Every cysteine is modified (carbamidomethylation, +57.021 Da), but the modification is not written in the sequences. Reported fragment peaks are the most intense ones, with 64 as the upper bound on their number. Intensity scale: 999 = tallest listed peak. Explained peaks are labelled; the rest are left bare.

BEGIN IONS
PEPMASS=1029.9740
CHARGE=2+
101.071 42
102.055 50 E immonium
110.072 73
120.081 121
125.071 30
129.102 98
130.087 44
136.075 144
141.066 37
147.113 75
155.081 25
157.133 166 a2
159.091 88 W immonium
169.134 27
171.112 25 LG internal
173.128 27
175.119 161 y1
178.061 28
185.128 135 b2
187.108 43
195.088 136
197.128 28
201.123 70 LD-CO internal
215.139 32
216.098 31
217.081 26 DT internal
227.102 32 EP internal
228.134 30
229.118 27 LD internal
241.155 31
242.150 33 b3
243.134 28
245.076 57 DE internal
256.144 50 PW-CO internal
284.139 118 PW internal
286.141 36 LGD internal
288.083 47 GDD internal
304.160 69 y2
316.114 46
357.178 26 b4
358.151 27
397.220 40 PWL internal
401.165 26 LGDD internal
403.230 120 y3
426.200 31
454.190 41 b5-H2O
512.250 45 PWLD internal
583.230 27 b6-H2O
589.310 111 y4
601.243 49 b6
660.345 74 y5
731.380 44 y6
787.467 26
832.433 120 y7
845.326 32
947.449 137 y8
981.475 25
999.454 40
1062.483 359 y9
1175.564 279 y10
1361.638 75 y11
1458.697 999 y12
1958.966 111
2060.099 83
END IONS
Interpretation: ALGDDEPWLDDTAAWVER
Confidence: confident, 99%
Molecular formula: C91H131N23O32
Precursor error: +0.2 ppm
Explained intensity: 71%
Bond coverage: 15 of 17
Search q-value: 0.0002
From protein: Spliceosome-associated factor 1, recruiter of U4/U6.U5 tri-snRNP (sart1, Q6DG11)
Residues: 169-186
Neutral mass: 2057.933 Da
Order not shown by the fragments: A1-L2, D5-E6

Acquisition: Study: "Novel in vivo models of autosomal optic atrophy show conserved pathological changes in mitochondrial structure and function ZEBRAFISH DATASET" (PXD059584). Source species: Danio rerio. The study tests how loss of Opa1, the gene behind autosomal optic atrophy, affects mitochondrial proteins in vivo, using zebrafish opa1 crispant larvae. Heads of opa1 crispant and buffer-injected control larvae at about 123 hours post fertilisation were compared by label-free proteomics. Sample details: material: larval heads. Proteins were proteolysed with trypsin. MS instrument: Q Exactive. Fragments with a clear isotope pattern were recalculated as singly charged ions.